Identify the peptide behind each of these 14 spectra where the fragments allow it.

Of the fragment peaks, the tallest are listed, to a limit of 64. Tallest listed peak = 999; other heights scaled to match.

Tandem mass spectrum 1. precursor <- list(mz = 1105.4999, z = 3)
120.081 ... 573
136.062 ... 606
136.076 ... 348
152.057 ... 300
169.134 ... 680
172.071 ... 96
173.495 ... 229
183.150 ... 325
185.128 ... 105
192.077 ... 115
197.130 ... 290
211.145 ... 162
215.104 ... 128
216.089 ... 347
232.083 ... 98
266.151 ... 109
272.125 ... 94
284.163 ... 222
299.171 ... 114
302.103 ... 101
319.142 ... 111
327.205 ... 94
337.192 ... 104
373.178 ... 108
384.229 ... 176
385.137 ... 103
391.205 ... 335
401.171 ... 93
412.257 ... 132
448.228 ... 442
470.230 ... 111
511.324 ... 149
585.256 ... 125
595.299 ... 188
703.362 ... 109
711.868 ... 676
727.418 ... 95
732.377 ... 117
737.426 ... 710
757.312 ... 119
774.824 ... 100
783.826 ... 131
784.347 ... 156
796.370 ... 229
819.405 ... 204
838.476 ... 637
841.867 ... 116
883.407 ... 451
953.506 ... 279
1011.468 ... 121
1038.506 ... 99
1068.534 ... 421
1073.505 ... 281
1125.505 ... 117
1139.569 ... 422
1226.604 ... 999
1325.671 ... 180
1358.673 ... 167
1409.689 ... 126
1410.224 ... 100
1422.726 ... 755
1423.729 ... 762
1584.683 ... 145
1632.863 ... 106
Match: VDGETAS(ph)DSESR(+10)AESAPLPVSADDTPEVLNR(+10) 0.35; alternatively VDGETASDS(ph)ESR(+10)AESAPLPVSADDTPEVLNR(+10) 0.20; alternatively VDGETASDSES(ph)R(+10)AESAPLPVSADDTPEVLNR(+10) 0.20; alternatively VDGETASDSESR(+10)AES(ph)APLPVSADDTPEVLNR(+10) 0.15
What each peak is (top candidate): 185.128 (y1), 215.104 (b2), 266.151 (internal-PVS-18), 272.125 (b3), 284.163 (internal-PVS), 299.171 (y2), 302.103 (internal-DGE), 327.205 (internal-VLN), 373.178 (a4), 401.171 (b4), 412.257 (y3), 470.230 (internal-SESR(+10)), 511.324 (y4), 585.256 (internal-PVSADD), 703.362 (y13-17(2+)), 711.868 (y13(2+)), 737.426 (y6), 757.312 (b8-98), 838.476 (y7), 953.506 (y8), 1068.534 (y9), 1139.569 (y10), 1226.604 (y11), 1325.671 (y12), 1422.726 (y13), 1423.729 (y13 isotope), 1584.683 (b16-98), 1632.863 (y15)

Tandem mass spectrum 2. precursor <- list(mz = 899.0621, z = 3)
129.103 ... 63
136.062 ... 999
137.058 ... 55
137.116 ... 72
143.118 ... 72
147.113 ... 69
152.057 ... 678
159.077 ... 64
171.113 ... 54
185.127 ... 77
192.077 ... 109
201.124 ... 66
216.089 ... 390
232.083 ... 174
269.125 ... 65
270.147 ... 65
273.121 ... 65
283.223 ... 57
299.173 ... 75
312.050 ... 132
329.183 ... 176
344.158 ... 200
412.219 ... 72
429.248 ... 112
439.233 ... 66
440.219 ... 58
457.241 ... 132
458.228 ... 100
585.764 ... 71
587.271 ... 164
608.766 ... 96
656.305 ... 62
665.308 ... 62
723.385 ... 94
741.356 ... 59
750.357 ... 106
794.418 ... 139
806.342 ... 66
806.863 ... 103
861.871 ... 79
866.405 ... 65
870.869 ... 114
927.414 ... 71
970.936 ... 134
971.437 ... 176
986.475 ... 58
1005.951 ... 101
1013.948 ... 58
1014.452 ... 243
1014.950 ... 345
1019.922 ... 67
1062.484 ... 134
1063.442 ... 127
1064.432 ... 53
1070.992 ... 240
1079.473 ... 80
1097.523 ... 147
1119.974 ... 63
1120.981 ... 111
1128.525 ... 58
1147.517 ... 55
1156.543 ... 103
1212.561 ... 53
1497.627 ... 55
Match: ASQGLLSSIENSES(ph)DSSEAK(+8)EEGSR(+10) 0.55; alternatively ASQGLLSSIENS(ph)ESDSSEAK(+8)EEGSR(+10) 0.45
What each peak is (top candidate): 159.077 (b2), 185.127 (y1), 269.125 (b3-18), 273.121 (internal-SQG), 299.173 (internal-QGL), 329.183 (y3), 344.158 (b4), 429.248 (a5), 439.233 (b5-18), 440.219 (b5-17), 457.241 (b5), 458.228 (y4), 587.271 (y5), 723.385 (y6), 794.418 (y7), 806.342 (y15-98(2+)), 866.405 (prec-98(3+)), 870.869 (y16-98(2+)), 927.414 (y17-98(2+)), 970.936 (y18-98(2+)), 971.437 (y18-98(2+) isotope), 1005.951 (b20-98(2+)), 1014.452 (y19-98(2+)), 1014.950 (y19-98(2+) isotope), 1019.922 (y18(2+)), 1063.442 (y19(2+)), 1070.992 (y20-98(2+)), 1097.523 (y10), 1119.974 (y20(2+)), 1212.561 (y11), 1497.627 (y14-98)

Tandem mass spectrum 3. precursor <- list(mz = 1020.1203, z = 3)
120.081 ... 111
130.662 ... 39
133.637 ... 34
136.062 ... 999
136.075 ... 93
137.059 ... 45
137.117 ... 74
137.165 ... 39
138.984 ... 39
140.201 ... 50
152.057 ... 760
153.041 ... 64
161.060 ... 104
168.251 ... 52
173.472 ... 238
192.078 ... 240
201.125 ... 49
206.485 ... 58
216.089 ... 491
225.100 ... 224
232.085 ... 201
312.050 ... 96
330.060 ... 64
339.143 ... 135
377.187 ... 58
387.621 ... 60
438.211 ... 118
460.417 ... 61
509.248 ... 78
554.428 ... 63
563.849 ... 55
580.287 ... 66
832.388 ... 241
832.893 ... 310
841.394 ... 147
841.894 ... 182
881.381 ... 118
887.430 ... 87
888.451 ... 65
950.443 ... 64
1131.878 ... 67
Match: unknown

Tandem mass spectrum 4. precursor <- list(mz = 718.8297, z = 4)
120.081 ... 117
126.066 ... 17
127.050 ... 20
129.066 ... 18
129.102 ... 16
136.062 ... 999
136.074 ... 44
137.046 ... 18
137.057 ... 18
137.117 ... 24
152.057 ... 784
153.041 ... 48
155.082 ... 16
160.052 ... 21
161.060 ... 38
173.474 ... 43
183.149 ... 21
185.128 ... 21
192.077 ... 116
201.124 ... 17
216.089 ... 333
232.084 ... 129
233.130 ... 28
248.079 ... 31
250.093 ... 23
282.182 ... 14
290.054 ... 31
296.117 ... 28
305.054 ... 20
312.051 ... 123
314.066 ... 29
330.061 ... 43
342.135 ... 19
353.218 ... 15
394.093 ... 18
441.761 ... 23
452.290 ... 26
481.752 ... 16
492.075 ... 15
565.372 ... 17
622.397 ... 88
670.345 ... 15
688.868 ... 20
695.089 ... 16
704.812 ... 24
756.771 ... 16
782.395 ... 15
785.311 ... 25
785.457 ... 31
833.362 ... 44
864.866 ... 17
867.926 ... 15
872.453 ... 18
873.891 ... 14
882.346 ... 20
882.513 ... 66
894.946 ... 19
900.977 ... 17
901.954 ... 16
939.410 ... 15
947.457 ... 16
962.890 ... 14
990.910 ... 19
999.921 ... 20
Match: unknown

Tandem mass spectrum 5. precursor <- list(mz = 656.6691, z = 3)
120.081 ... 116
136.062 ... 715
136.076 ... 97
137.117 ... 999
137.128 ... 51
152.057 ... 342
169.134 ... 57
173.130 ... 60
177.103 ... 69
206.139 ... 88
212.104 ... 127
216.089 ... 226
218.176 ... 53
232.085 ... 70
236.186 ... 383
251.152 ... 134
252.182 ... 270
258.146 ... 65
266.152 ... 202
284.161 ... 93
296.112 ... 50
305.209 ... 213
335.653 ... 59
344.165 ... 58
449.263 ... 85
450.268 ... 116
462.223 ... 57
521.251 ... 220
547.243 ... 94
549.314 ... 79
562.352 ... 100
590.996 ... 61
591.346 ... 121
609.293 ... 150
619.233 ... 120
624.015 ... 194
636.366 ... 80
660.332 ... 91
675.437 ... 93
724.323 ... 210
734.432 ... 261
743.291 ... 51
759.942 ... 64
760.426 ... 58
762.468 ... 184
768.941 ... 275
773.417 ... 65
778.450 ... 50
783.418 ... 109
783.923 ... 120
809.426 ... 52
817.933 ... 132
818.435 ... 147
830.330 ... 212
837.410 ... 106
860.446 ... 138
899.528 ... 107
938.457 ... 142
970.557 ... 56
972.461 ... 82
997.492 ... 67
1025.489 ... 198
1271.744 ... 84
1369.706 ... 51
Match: VK(+8)S(ph)PVSLTAHSLIGAS(ph)PK(+8) 0.99
What each peak is: 137.117 (y1-18), 218.176 (b2-18), 236.186 (b2), 252.182 (y2), 266.152 (internal-PVS-18), 284.161 (internal-PVS), 305.209 (b3-98), 449.263 (y5-98), 450.268 (y9-98(2+)), 547.243 (y5), 549.314 (b11-98(2+)), 562.352 (y6-98), 624.015 (prec-98(3+)), 636.366 (y13-98(2+)), 660.332 (y6), 675.437 (y7-98), 734.432 (y15-98(2+)), 762.468 (y8-98), 773.417 (y7), 783.418 (y15(2+)), 783.923 (y15(2+) isotope), 817.933 (y16-98(2+)), 818.435 (y16-98(2+) isotope), 860.446 (y8), 899.528 (y9-98), 970.557 (y10-98), 997.492 (y9), 1271.744 (y13-98), 1369.706 (y13)

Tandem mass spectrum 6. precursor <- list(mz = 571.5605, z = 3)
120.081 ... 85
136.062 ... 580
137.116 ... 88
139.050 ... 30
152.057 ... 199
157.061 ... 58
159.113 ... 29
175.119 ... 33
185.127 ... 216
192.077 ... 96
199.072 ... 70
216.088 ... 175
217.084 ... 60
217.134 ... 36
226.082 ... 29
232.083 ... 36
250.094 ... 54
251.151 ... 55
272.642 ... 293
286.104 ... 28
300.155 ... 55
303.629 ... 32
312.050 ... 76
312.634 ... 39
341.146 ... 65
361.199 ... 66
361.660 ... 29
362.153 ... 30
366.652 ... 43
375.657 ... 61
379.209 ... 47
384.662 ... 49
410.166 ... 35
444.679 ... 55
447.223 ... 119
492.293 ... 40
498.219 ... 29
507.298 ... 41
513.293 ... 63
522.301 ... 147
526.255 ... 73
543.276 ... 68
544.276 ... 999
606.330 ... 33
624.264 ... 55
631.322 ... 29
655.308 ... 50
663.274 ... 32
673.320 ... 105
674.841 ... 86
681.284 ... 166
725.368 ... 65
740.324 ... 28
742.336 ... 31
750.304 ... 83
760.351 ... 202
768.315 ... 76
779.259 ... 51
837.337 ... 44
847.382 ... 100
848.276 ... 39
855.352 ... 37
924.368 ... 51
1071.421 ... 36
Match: ER(+10)SDS(ph)GGSSSEPFDR(+10) 0.90; alternatively ER(+10)S(ph)DSGGSSSEPFDR(+10) 0.10
What each peak is (top candidate): 120.081 (imm F), 185.127 (y1), 199.072 (internal-SE-18), 217.084 (internal-SE), 272.642 (y4(2+)), 300.155 (y2), 312.634 (b6-98(2+)), 341.146 (b7-98(2+)), 384.662 (b8-98(2+)), 447.223 (y3), 498.219 (b4), 544.276 (y4), 624.264 (b6-98), 655.308 (y5-18), 673.320 (y5), 681.284 (b7-98), 742.336 (y6-18), 760.351 (y6), 768.315 (b8-98), 779.259 (b7), 847.382 (y7), 848.276 (b8-18), 855.352 (b9-98), 1071.421 (b11-98)

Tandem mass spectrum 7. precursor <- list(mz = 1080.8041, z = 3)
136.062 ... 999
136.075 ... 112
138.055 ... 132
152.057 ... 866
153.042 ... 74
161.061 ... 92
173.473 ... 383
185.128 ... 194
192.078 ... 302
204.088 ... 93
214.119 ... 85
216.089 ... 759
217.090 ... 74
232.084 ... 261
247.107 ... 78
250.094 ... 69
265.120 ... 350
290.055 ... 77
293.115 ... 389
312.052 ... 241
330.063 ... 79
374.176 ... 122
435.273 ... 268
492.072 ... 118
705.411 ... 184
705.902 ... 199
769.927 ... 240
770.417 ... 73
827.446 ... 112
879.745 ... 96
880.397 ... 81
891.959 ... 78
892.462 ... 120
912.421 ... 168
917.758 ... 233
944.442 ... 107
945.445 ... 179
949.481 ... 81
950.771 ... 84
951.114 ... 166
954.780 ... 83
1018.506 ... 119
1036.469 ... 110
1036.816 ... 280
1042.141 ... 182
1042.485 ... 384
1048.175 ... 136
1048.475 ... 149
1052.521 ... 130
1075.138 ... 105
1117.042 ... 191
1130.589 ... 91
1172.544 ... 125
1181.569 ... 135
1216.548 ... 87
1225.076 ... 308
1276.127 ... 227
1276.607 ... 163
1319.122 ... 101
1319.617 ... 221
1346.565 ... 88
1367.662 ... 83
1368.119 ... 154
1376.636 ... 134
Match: EYVNSTSEES(ph)HDEDEIR(+10)PVQQQDLHR(+10) 0.98
What each peak is: 136.075 (imm Y), 185.128 (y1), 265.120 (a2), 293.115 (b2), 374.176 (b3-18), 435.273 (y3), 705.411 (y11(2+)), 705.902 (y11(2+) isotope), 769.927 (y12(2+)), 770.417 (y12(2+) isotope), 827.446 (y13(2+)), 891.959 (y14(2+)), 892.462 (y14(2+) isotope), 949.481 (y15(2+)), 1048.175 (prec-98(3+)), 1052.521 (y17-98(2+)), 1075.138 (prec-17(3+)), 1117.042 (y18-98(2+)), 1130.589 (y9), 1181.569 (y19-98(2+)), 1225.076 (y20-98(2+)), 1319.122 (y22-98(2+)), 1319.617 (y22-98(2+) isotope), 1368.119 (y22(2+))

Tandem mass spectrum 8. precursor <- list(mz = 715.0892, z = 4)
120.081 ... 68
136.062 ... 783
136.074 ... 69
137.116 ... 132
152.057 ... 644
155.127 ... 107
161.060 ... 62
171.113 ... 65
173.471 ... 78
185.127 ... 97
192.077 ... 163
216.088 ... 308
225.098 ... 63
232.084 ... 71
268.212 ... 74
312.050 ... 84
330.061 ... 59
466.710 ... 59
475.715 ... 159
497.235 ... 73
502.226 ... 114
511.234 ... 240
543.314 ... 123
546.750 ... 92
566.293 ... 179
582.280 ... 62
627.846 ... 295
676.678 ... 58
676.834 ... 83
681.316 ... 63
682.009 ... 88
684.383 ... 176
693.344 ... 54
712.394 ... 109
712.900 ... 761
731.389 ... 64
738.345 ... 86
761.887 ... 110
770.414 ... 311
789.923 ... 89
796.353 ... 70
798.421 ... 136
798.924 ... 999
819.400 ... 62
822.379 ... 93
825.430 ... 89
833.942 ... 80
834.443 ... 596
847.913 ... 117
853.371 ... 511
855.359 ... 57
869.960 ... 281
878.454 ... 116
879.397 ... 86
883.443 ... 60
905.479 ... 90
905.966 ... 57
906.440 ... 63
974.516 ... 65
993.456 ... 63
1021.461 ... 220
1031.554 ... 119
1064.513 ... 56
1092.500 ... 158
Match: unassigned

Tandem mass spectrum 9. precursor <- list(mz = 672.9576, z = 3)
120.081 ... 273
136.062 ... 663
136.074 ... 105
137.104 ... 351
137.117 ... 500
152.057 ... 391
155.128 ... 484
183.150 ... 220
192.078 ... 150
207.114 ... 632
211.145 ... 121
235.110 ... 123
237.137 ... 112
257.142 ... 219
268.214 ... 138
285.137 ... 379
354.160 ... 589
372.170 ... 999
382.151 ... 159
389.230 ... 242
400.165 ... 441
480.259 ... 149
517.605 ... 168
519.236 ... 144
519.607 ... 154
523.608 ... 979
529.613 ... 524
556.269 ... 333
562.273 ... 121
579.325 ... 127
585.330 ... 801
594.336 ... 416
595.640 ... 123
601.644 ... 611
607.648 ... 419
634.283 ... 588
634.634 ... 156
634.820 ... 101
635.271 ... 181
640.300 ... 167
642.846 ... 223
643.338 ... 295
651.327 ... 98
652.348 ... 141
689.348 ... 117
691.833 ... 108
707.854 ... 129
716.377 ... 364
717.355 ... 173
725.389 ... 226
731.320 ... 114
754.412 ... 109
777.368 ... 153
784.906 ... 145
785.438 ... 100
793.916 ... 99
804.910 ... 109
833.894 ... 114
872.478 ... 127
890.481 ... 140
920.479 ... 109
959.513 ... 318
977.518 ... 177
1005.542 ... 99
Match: unidentified

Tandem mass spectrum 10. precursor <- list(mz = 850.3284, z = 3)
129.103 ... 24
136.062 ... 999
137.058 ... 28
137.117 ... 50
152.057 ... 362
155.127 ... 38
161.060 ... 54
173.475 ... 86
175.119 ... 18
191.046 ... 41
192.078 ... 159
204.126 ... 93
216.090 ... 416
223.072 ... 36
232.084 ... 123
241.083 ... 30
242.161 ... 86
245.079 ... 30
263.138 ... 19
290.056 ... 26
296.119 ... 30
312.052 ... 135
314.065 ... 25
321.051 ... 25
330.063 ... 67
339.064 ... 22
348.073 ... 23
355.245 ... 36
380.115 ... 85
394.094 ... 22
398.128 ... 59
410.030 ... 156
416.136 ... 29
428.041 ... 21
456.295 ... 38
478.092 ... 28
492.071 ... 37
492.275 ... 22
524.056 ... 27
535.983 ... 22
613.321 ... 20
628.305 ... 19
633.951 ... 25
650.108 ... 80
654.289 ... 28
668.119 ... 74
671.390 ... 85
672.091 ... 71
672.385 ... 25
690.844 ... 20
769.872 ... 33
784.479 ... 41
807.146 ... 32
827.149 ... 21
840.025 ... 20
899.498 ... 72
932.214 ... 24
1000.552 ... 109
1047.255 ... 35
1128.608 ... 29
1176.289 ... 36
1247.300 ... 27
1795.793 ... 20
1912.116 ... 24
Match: not identified

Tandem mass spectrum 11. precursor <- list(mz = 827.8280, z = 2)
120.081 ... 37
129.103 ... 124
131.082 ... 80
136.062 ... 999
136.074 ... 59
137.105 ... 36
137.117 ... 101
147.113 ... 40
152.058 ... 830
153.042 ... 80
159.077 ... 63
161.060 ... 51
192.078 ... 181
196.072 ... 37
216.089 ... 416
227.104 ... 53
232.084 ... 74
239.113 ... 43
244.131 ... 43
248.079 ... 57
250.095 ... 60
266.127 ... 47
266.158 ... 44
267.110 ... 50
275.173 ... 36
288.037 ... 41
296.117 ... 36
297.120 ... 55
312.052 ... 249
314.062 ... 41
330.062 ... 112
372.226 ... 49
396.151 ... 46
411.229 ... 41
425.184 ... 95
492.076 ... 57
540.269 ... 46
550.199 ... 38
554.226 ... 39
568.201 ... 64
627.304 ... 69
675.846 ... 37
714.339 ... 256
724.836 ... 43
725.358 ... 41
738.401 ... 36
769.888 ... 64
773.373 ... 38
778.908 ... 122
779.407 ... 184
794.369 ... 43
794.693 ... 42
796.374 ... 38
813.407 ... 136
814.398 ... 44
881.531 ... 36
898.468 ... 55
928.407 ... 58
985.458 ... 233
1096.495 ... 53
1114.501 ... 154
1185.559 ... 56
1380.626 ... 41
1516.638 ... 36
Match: SASS(ph)GAEGDVSSER(+10)EP 0.50; alternatively SAS(ph)SGAEGDVSSER(+10)EP 0.45
What each peak is (top candidate): 131.082 (a2), 159.077 (b2), 227.104 (y2-18), 411.229 (y3), 540.269 (y4), 627.304 (y5), 714.339 (y6), 796.374 (y7-17), 813.407 (y7), 814.398 (y7 isotope), 985.458 (y9), 1096.495 (y10-18), 1114.501 (y10), 1185.559 (y11)

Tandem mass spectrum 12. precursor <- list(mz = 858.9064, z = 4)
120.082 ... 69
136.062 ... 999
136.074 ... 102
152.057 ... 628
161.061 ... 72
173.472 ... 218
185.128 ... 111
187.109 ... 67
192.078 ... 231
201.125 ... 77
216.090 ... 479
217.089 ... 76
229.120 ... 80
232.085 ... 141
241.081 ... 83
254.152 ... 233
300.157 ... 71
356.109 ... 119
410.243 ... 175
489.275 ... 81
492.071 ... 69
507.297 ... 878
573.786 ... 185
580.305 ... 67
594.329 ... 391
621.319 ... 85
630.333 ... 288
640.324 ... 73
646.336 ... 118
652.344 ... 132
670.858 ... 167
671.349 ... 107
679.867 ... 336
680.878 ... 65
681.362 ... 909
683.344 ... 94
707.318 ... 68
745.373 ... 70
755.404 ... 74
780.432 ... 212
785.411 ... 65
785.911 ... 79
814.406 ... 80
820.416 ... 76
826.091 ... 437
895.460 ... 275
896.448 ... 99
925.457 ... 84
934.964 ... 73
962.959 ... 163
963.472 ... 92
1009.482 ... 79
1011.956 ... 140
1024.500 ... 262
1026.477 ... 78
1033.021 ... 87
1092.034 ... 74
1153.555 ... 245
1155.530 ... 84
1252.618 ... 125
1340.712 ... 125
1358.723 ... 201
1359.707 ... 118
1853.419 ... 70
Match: EPGR(+10)PTPTYHLVPNTS(ph)QSQVEEDVSSPPQR(+10) 0.45; alternatively EPGR(+10)PTPTYHLVPNTSQS(ph)QVEEDVSSPPQR(+10) 0.40; alternatively EPGR(+10)PTPTYHLVPNT(ph)SQSQVEEDVSSPPQR(+10) 0.15
What each peak is (top candidate): 136.074 (imm Y), 185.128 (y1), 187.109 (internal-VS), 201.125 (internal-VE-28), 229.120 (internal-VE), 254.152 (y4(2+)), 300.157 (internal-TPT), 410.243 (y3), 507.297 (y4), 573.786 (b10(2+)), 594.329 (y5), 621.319 (b11-18(2+)), 630.333 (b11(2+)), 670.858 (b12-18(2+)), 671.349 (b12-17(2+)), 679.867 (b12(2+)), 681.362 (y6), 780.432 (y7), 785.411 (b14(2+)), 785.911 (b14(2+) isotope), 895.460 (y8), 896.448 (y8 isotope), 1024.500 (y9), 1153.555 (y10), 1252.618 (y11), 1340.712 (b12-18), 1358.723 (b12), 1359.707 (b12 isotope)

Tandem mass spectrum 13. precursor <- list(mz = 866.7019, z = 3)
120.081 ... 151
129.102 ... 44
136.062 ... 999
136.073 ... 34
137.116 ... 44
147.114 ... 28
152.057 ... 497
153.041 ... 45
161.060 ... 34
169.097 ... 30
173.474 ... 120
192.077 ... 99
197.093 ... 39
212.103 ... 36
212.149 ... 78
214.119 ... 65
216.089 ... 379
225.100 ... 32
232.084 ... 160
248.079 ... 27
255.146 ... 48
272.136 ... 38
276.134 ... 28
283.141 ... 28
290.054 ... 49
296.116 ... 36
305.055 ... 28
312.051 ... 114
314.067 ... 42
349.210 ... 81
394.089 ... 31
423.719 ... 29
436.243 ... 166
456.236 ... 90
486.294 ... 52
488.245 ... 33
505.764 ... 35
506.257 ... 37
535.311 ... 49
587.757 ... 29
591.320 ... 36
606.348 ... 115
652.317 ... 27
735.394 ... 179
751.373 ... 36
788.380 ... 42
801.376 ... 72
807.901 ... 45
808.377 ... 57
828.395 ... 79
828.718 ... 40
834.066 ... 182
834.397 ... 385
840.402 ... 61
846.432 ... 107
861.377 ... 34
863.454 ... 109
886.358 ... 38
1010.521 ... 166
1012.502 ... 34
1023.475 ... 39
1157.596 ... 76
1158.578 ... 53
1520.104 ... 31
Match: VNS(ph)NGK(+8)ES(ph)PGSSEFFQEAVSHGK(+8) 0.90
What each peak is: 120.081 (imm F), 137.116 (y1-18), 197.093 (b2-17), 212.149 (y2), 214.119 (b2), 283.141 (b3-98), 349.210 (y3), 423.719 (y8-17(2+)), 436.243 (y4), 505.764 (y9(2+)), 506.257 (y9(2+) isotope), 535.311 (y5), 606.348 (y6), 735.394 (y7), 807.901 (y15(2+)), 846.432 (y8-17), 863.454 (y8), 886.358 (b8-98), 1010.521 (y9), 1157.596 (y10)

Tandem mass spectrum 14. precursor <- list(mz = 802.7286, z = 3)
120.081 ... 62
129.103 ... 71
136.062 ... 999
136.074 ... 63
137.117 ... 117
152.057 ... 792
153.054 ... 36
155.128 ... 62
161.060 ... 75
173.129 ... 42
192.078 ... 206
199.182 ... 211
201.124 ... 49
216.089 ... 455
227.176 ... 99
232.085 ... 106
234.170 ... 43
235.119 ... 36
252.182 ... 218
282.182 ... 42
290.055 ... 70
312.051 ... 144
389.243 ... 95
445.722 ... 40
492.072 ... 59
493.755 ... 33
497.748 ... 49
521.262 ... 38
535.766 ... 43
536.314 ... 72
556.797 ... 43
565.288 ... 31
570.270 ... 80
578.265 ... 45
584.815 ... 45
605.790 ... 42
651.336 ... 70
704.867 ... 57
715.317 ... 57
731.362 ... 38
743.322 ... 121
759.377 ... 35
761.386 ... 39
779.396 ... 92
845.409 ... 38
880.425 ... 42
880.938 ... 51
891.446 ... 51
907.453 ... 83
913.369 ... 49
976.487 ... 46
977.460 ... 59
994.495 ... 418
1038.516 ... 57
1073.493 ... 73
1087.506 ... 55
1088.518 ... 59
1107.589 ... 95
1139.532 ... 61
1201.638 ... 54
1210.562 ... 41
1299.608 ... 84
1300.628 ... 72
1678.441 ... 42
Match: IILNSHS(ph)PAGSAAISQQDFHPK(+8) 0.75; alternatively IILNS(ph)HSPAGSAAISQQDFHPK(+8) 0.20
What each peak is (top candidate): 120.081 (imm F), 137.117 (y1-18), 155.128 (y1), 199.182 (a2), 227.176 (b2), 234.170 (y2-18), 252.182 (y2), 389.243 (y3), 445.722 (y7-17(2+)), 497.748 (y8(2+)), 535.766 (b10(2+)), 536.314 (y4), 570.270 (b11-18(2+)), 605.790 (b12-18(2+)), 651.336 (y5), 761.386 (y6-18), 779.396 (y6), 845.409 (b7), 907.453 (y7), 976.487 (y8-18), 977.460 (y8-17), 994.495 (y8), 1107.589 (y9), 1139.532 (b11-18), 1201.638 (b13-98), 1210.562 (b12-18), 1299.608 (b13), 1300.628 (b13 isotope)

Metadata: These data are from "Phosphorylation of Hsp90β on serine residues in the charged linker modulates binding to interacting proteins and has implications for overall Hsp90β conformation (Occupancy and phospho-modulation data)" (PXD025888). This one is from Homo sapiens. The experiment used Orbitrap Fusion as its mass spectrometer.